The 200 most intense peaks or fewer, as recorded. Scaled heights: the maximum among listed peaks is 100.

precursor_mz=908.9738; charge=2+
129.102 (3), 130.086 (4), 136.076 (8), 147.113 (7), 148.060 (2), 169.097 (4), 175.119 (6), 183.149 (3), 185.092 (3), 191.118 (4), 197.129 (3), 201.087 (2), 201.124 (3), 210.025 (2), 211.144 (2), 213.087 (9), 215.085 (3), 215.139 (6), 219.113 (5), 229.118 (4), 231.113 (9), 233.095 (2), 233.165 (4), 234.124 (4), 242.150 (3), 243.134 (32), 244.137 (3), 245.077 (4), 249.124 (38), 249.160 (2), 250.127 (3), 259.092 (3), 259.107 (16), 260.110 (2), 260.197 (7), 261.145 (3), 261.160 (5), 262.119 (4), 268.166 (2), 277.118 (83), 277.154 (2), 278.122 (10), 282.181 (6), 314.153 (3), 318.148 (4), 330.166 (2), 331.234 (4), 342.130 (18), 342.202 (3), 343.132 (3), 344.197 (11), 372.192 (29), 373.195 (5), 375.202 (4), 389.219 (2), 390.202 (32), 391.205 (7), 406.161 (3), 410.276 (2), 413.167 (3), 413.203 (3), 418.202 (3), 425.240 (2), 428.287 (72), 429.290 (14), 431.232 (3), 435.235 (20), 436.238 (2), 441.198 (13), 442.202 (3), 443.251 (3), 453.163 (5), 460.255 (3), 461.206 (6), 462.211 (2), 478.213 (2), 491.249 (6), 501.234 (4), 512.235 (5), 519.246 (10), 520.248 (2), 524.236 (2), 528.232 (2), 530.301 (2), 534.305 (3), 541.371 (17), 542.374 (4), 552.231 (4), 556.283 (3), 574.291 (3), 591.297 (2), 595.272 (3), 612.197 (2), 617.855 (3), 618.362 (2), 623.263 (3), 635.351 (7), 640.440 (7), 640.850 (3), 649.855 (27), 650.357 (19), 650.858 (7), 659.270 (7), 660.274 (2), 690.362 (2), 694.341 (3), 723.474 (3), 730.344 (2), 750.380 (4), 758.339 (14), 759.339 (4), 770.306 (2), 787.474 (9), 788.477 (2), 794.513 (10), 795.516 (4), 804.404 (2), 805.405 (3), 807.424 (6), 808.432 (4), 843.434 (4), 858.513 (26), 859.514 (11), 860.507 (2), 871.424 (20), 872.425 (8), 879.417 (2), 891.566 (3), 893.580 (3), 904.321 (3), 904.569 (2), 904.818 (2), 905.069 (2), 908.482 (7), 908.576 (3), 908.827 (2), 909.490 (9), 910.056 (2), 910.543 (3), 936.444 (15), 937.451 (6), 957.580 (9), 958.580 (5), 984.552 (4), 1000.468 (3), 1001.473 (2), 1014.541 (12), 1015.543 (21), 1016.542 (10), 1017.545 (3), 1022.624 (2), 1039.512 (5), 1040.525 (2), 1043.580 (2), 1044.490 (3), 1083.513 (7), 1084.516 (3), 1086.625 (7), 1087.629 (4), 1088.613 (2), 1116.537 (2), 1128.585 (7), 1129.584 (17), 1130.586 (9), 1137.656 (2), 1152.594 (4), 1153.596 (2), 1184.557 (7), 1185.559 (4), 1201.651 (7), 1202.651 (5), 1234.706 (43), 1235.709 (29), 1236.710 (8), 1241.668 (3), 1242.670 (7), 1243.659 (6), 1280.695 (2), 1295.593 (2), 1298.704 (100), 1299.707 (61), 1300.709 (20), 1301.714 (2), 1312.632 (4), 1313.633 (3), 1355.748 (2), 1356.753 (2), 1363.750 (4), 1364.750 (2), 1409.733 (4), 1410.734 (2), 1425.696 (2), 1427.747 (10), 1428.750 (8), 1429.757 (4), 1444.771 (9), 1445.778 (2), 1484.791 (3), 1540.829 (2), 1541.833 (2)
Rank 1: EFLEPDEVAM[Oxidation]VLPALK, 0.99
Modifications: oxidation on M10 | Calculated mass: 1815.9328 Da | Intensity explained: 67% | Source protein: Slr0149 protein (slr0149, P74448) | Position in protein: 133-148 | Protein's organism: Synechocystis sp. | Measured neutral mass: 1815.933 Da
Peak annotations: 147.113 = y1, 260.197 = y2, 331.234 = y3, 428.287 = y4, 541.371 = y5, 640.440 = y6, 787.474 = y7, 858.513 = y8, 957.580 = y9, 1086.625 = y10, 1201.651 = y11, 1298.704 = y12, 649.855 = y12^2, 1427.747 = y13, 1540.829 = y14, 277.118 = b2, 390.202 = b3, 519.246 = b4, 129.102 = y1-H2O, 130.086 = y1-NH3, 410.276 = y4-H2O, 723.474 = y7-CH4SO, 794.513 = y8-CH4SO, 893.580 = y9-CH4SO, 1022.624 = y10-CH4SO, 1137.656 = y11-CH4SO, 1234.706 = y12-CH4SO, 1280.695 = y12-H2O, 617.855 = y12-CH4SO^2, 640.850 = y12-H2O^2, 1363.750 = y13-CH4SO, 1409.733 = y13-H2O, 259.107 = b2-H2O, 372.192 = b3-H2O, 501.234 = b4-H2O, 249.124 = a2, 491.249 = a4, 169.097 = PA internal, 183.149 = LP-CO internal, 185.092 = PD-CO internal, 201.124 = EV-CO internal, 211.144 = LP internal, 213.087 = PD internal, 215.139 = LE-CO internal, 229.118 = EV internal, 233.165 = FL-CO internal, 243.134 = LE internal, 245.077 = DE internal, 261.160 = FL internal, 282.181 = LPA internal, 318.148 = VAM[Oxidation] internal, 342.130 = EPD internal, 431.232 = AM[Oxidation]VL internal, 441.198 = PDEV internal, 512.235 = PDEVA internal, 659.270 = PDEVAM[Oxidation] internal, 244.137 = LE internal 13C, 250.127 = a2 13C, 260.110 = b2-H2O 13C, 278.122 = b2 13C, 343.132 = EPD internal 13C, 373.195 = b3-H2O 13C, 391.205 = b3 13C, 429.290 = y4 13C, 442.202 = PDEV internal 13C, 520.248 = b4 13C, 542.374 = y5 13C, 618.362 = y12-CH4SO^2 13C, 650.357 = y12^2 13C, 650.858 = y12^2 13C2, 660.274 = PDEVAM[Oxidation] internal 13C, 788.477 = y7 13C, 795.516 = y8-CH4SO 13C, 859.514 = y8 13C, 958.580 = y9 13C, 1087.629 = y10 13C, 1202.651 = y11 13C, 1235.709 = y12-CH4SO 13C, 1236.710 = y12-CH4SO 13C2, 1299.707 = y12 13C, 1300.709 = y12 13C2, 1301.714 = y12 13C3, 1364.750 = y13-CH4SO 13C, 1410.734 = y13-H2O 13C, 1428.750 = y13 13C, 1429.757 = y13 13C2, 1541.833 = y14 13C

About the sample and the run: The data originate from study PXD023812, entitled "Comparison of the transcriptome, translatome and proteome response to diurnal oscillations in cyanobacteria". In terms of species, the sample is from Synechocystis sp. PCC 6803 substr. GT-I. Cleaved with trypsin. Mass spectrometer: Q Exactive HF. Fragmentation method: HCD.